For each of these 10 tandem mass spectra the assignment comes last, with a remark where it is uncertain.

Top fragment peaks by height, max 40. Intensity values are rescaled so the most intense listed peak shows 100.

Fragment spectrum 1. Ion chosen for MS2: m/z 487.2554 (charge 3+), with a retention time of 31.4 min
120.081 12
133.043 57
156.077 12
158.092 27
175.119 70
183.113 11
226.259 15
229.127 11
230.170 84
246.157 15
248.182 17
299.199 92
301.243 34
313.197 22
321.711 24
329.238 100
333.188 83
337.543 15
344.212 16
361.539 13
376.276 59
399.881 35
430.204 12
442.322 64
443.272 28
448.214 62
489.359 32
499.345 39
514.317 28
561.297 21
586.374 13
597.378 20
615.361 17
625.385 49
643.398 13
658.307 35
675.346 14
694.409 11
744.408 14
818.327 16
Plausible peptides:
* [TMT6plex]-VIGS[Dehydrated]GC[Carbamidomethyl]NLDSAR: favoured
Measured neutral mass: 1458.744 Da
Matched peaks:
- y1, 175.12
- y2, 246.16
- y3, 333.19
- y4, 448.21
- y5, 561.30
- y6, 675.35
- b1, 329.24
- b2, 442.32
- b3, 499.35
- b5, 625.39
- y1-17, 158.09
- y2-17, 229.13
- y4-18, 430.20
- y6-17, 658.31
- a1, 301.24
- immonium C(cam), 133.04
- tag ion, 230.17

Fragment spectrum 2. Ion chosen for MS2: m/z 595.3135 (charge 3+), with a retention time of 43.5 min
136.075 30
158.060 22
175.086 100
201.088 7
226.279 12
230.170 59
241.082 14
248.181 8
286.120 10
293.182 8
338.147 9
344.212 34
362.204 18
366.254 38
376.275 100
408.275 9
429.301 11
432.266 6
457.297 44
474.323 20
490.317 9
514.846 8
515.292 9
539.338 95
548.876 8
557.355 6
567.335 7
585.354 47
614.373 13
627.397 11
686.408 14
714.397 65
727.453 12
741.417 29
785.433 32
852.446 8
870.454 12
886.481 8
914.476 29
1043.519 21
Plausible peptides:
* [TMT6plex]-NLQEAEEW[Oxidation]YK[TMT6plex]: probable
Elemental formula: C75[13C]8H124N16[15N]2O25
Measured neutral mass: 1782.919 Da
Matched peaks:
- y1, 376.28
- y2, 539.34
- y3, 741.42
- y4, 870.45
- b1, 344.21
- b2, 457.30
- b3, 585.35
- b4, 714.40
- b5, 785.43
- b6, 914.48
- b7, 1043.52
- y4-18, 852.45
- a2, 429.30
- a3, 557.36
- a6, 886.48
- EA internal, 201.09
- immonium Y, 136.08
- tag ion, 230.17

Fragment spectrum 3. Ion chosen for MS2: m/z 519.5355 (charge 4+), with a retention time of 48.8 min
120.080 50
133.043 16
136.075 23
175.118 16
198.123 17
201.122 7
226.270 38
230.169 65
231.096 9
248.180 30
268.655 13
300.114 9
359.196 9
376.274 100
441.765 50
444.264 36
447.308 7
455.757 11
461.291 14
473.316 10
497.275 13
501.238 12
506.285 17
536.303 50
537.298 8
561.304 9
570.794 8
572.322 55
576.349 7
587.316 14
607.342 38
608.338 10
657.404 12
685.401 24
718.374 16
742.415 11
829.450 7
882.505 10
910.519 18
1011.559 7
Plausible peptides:
* [TMT6plex]-VN[Ammonia-loss]QIGSVTESLQAC[Carbamidomethyl]K[TMT6plex]: outside chance
* [TMT6plex]-VN[Ammonia-loss]QIGSVTESIQAC[Carbamidomethyl]K[TMT6plex]: outside chance
* [TMT6plex]-VNQ[Ammonia-loss]IGSVTESIQAC[Carbamidomethyl]K[TMT6plex]: outside chance
Measured neutral mass: 2074.113 Da
Matched peaks under the best match:
- y1, 376.27
- y2, 536.30
- y2(2+), 268.66
- y3, 607.34
- b7, 910.52
- b8, 1011.56
- y4-17, 718.37
- immonium C(cam), 133.04
- tag ion, 230.17

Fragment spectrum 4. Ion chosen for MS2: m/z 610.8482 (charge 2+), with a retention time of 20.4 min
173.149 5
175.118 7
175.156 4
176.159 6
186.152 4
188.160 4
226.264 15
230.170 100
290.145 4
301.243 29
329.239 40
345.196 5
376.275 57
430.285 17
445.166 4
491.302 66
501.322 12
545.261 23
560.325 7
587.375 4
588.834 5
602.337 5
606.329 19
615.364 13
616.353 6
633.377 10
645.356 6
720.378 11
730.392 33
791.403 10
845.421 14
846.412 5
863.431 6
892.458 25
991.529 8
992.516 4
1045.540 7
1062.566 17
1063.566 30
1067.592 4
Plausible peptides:
* [TMT6plex]-VTANN[Deamidated]DK[TMT6plex]: secure
Elemental formula: C46[13C]8H91N11[15N]2O18
Species: Homo sapiens
Measured neutral mass: 1219.682 Da
Matched peaks:
- y1, 376.28
- y2, 491.30
- y3, 606.33
- y4, 720.38
- y5, 791.40
- y6, 892.46
- b1, 329.24
- b2, 430.29
- b3, 501.32
- b4, 615.36
- b5, 730.39
- b6, 845.42
- a1, 301.24
- a4, 587.38
- parent-17(2+), 602.34
- tag ion, 230.17

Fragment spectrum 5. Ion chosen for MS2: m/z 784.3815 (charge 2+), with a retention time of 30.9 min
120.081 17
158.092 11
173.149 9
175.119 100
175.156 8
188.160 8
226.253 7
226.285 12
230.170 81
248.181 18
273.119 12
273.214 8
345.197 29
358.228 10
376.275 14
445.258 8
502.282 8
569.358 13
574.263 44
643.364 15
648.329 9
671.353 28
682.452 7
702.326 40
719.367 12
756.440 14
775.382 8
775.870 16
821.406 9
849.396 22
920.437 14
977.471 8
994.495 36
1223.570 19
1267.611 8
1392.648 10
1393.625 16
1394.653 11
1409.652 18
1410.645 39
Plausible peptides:
* [TMT6plex]-DNN[Deamidated]QFASASLDR: probable
Elemental formula: C62[13C]4H103N18[15N]O25
Species: Homo sapiens
Measured neutral mass: 1566.748 Da
Matched peaks:
- y1, 175.12
- y6, 648.33
- y7, 719.37
- y9, 994.50
- y11, 1223.57
- b1, 345.20
- b3, 574.26
- b4, 702.33
- b5, 849.40
- b6, 920.44
- b11, 1393.63
- y1-17, 158.09
- y2-17, 273.12
- y9-17, 977.47
- parent-18(2+), 775.38
- parent-17(2+), 775.87
- immonium F, 120.08
- tag ion, 230.17

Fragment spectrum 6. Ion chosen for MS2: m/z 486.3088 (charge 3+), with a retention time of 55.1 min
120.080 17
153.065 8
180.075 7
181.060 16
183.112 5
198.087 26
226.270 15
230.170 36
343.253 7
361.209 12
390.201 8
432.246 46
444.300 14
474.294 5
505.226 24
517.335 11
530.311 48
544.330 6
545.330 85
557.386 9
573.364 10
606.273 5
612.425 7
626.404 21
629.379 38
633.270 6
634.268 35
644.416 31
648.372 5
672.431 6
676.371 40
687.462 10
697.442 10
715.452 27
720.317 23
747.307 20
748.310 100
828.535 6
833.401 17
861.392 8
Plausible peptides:
* [TMT6plex]-LTLSALVD[Dehydrated]GK[TMT6plex]: probable
Elemental formula: C61[13C]8H119N13[15N]2O18
Species: Homo sapiens
Measured neutral mass: 1455.905 Da
Matched peaks:
- y3, 530.31
- y4, 629.38
- b1, 343.25
- b2, 444.30
- b3, 557.39
- b4, 644.42
- b5, 715.45
- b6, 828.54
- b4-18, 626.40
- b5-18, 697.44
- a5, 687.46
- tag ion, 230.17

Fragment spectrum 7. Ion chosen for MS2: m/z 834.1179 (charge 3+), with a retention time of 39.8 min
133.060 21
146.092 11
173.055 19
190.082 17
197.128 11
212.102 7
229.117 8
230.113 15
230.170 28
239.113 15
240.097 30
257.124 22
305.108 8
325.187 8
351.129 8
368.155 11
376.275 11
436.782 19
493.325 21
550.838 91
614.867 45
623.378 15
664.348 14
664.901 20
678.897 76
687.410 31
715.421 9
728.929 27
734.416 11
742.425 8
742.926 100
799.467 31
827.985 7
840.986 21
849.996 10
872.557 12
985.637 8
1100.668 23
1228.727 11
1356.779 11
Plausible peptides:
* [TMT6plex]-GK[TMT6plex]VEIDQQQLTQQQLN[Deamidated]GN: secure
Elemental formula: C100[13C]8H180N28[15N]2O37
Species: Homo sapiens
Measured neutral mass: 2499.332 Da
Matched peaks:
- y1, 133.06
- y2, 190.08
- y3, 305.11
- b4, 872.56
- b4(2+), 436.78
- b5, 985.64
- b5(2+), 493.33
- b6, 1100.67
- b6(2+), 550.84
- b7, 1228.73
- b7(2+), 614.87
- b8, 1356.78
- b8(2+), 678.90
- b9(2+), 742.93
- b10(2+), 799.47
- b11(2+), 850.00
- y2-17, 173.06
- b9-17(2+), 734.42
- b11-18(2+), 840.99
- TQ-18 internal, 212.10
- VE internal, 229.12
- TQ internal, 230.11
- QQ internal, 257.12
- tag ion, 230.17

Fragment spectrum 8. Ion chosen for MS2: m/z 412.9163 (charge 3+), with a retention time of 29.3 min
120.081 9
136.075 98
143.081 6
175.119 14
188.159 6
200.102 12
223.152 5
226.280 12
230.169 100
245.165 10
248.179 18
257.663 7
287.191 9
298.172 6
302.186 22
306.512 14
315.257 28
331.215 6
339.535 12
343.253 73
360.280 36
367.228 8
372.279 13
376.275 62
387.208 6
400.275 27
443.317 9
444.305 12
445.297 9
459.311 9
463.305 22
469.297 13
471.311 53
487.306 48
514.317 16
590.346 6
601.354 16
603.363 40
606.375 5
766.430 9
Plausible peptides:
* [TMT6plex]-IQYGT[Dehydrated]SK[TMT6plex]: favoured
* [TMT6plex]-IQYGTS[Dehydrated]K[TMT6plex]: outside chance
The peaks do not settle the modification site.
Species: Homo sapiens
Measured neutral mass: 1235.727 Da
Matched peaks under the best match:
- y1, 376.28
- y2, 463.31
- y4, 603.36
- y4(2+), 302.19
- y5, 766.43
- b1, 343.25
- b2, 471.31
- y2-18, 445.30
- y2-18(2+), 223.15
- a1, 315.26
- a2, 443.32
- a3, 606.38
- immonium Y, 136.08
- tag ion, 230.17

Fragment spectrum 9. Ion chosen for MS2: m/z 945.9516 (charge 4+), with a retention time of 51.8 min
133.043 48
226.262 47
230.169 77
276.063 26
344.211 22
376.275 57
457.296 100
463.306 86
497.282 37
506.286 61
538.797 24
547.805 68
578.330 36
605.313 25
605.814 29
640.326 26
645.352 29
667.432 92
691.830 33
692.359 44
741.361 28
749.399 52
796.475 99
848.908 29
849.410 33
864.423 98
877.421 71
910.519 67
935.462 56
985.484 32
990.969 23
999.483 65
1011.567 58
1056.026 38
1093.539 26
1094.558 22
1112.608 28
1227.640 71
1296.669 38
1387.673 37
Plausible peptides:
* [TMT6plex]-RGSDELFSTC[Carbamidomethyl]VTNGPFIMSSNSASAAN[Deamidated]GNDSK[TMT6plex]: probable
Elemental formula: C151[13C]8H252N42[15N]2O58S2
Species: Homo sapiens
Measured neutral mass: 3779.777 Da
Matched peaks:
- y1, 376.28
- y2, 463.31
- y3, 578.33
- y5, 749.40
- y6, 864.42
- y7, 935.46
- y9, 1093.54
- b4, 645.35
- b10(2+), 691.83
- b11(2+), 741.36
- b13(2+), 848.91
- b14(2+), 877.42
- b16(2+), 999.48
- b17(2+), 1056.03
- b16-17(2+), 990.97
- immonium C(cam), 133.04
- tag ion, 230.17
- b13(2+) iso1, 849.41

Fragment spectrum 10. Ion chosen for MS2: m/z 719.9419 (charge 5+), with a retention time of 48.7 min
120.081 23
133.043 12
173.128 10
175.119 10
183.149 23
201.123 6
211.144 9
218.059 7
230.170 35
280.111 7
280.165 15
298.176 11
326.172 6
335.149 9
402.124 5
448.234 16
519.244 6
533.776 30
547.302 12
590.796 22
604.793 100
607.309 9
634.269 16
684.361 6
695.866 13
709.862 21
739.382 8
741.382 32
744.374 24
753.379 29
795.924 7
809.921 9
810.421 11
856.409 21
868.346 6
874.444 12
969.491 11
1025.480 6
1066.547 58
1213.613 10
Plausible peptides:
* [TMT6plex]-C[Carbamidomethyl]EDC[Carbamidomethyl]GK[TMT6plex]PLSIEADDNGC[Carbamidomethyl]FPLDGHVLC[Carbamidomethyl]R picked at isotope +3: probable
Elemental formula: C144[13C]8H240N40[15N]2O50S4
Species: Homo sapiens
Measured neutral mass: 3594.673 Da (M+3 peak)
Matched peaks:
- y1, 175.12
- y2, 335.15
- y3, 448.23
- y4, 547.30
- y5, 684.36
- y6, 741.38
- y7, 856.41
- y8, 969.49
- y9, 1066.55
- y9(2+), 533.78
- y10, 1213.61
- y10(2+), 607.31
- y25(3+), 1025.48
- b2, 519.24
- b3, 634.27
- b6(2+), 604.79
- b8(2+), 709.86
- b9(2+), 753.38
- b10(2+), 809.92
- b11(2+), 874.44
- b9-18(2+), 744.37
- LS-28 internal, 173.13
- PL-28 internal, 183.15
- LS internal, 201.12
- PL internal, 211.14
- C[Carbamidomethyl]G internal, 218.06
- PLS-18 internal, 280.17
- PLS internal, 298.18
- PLD internal, 326.17
- DDNG internal, 402.12
- immonium F, 120.08
- immonium C(cam), 133.04
- tag ion, 230.17
- b10(2+) iso1, 810.42

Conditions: The sample analysed here came from Homo sapiens. Proteolysis was carried out with trypsin. The spectra come from Orbitrap Fusion, and fragmentation was by HCD.